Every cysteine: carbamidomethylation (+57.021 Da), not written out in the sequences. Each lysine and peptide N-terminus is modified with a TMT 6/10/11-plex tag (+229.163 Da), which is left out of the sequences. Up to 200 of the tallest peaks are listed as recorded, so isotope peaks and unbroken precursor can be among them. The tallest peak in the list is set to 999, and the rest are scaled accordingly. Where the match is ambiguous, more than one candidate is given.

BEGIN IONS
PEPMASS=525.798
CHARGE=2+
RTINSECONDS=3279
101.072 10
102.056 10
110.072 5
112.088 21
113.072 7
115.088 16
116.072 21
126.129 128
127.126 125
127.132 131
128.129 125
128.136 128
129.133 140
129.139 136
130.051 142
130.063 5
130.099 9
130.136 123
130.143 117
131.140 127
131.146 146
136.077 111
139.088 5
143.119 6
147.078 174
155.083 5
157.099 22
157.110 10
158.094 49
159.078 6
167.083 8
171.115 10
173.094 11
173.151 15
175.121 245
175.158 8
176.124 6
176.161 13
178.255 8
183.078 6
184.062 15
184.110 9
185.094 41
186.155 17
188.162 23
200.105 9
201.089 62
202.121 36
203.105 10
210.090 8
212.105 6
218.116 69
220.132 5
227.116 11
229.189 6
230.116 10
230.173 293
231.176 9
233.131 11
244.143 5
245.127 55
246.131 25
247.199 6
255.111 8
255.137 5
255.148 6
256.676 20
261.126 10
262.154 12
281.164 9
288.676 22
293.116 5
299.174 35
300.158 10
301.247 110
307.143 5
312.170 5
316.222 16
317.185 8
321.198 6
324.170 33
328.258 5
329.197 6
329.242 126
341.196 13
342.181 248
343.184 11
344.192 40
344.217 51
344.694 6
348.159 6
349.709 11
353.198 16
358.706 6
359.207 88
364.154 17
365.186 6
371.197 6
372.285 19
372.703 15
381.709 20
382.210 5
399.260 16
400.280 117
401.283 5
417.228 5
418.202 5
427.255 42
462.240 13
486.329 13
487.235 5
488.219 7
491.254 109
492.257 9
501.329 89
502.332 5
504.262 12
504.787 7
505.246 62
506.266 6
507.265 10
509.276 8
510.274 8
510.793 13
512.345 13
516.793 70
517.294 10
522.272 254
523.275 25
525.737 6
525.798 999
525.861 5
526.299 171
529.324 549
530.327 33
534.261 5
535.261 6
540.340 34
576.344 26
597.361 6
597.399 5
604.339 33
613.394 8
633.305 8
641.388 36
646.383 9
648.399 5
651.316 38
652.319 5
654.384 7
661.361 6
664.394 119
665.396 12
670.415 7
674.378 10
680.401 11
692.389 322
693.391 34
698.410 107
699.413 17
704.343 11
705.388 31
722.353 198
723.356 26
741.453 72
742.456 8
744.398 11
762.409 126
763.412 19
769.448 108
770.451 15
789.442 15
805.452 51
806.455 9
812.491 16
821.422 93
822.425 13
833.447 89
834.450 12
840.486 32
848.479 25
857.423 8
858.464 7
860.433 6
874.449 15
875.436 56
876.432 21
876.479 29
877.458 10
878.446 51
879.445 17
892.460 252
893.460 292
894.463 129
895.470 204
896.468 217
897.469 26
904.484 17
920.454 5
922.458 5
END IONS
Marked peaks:
ion	m/z
y(1)+	175.121
y(2)+	262.154
y(3)+	359.207
y(4)+	522.272
y(5)+	651.316
y(6)+	722.353
b(1)+	329.242
b(2)+	400.280
b(3)+	529.324
b(4)+	692.389
b(5)+	789.442
b(6)+	876.479
y(1)-H2O+	157.110
y(1)-NH3+	158.094
y(2)-H2O+	244.143
y(2)-NH3+	245.127
y(3)-H2O+	341.196
y(3)-NH3+	342.181
y(4)-H2O+	504.262
y(4)-NH3+	505.246
y(5)-H2O+	633.305
y(6)-H2O+	704.343
b(4)-H2O+	674.378
b(6)-H2O+	858.464
a(1)+	301.247
a(2)+	372.285
a(3)+	501.329
a(4)+	664.394
a(6)+	848.479
p-H2O++	516.793
p++	525.798
internal-PS-CO	157.099
internal-PS-H2O	167.083
internal-AE-CO	173.094
internal-AE-H2O	183.078
internal-PS	185.094
internal-AE	201.089
internal-YP-CO	233.131
internal-YP	261.126
internal-EY	293.116
internal-YPS	348.159
internal-AEY	364.154
imm. E	102.056
imm. R-NH3	112.088
imm. Y	136.077
intact tag	230.173
reporter	126.129
reporter	127.126
reporter	127.132
reporter	128.129
reporter	128.136
reporter	129.133
reporter	129.139
reporter	130.136
reporter	130.143
reporter	131.140
reporter	131.146
y(1)+ iso1	176.124
intact tag iso1	231.176
y(3)-NH3+ iso1	343.184
b(2)+ iso1	401.283
a(3)+ iso1	502.332
p-H2O++ iso1	517.294
y(4)+ iso1	523.275
p++ iso1	526.299
b(3)+ iso1	530.327
y(5)+ iso1	652.319
a(4)+ iso1	665.396
b(4)+ iso1	693.391
y(6)+ iso1	723.356
Rank 1: VAEYPSR
Estimated confidence: 99%
Elemental formula: C44[13C]4H76N11[15N]O14
Matched intensity: 63%
Bond coverage: 6 of 6
Protein: site-specific DNA-methyltransferase (adenine-specific) (Dhaf_3954, B8FSH9)
Protein positions: 53-59
Measured neutral mass: 1049.581 Da
Order not fixed by the main ion series: none

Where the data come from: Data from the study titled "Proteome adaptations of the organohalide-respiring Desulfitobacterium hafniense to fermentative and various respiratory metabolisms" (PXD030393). Sample origin: Desulfitobacterium hafniense DCB-2. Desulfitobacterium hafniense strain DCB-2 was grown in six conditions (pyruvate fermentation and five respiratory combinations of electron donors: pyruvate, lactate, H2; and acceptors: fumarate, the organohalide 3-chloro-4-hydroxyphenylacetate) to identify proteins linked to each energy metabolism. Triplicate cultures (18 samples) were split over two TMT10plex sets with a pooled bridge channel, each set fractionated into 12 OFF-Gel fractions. Experimental condition: strain: DCB-2; material: cells; extract: OFF-Gel peptide fraction; fraction: 07. Proteolysis was carried out with trypsin. How were the spectra acquired? On Orbitrap Fusion Lumos, using HCD.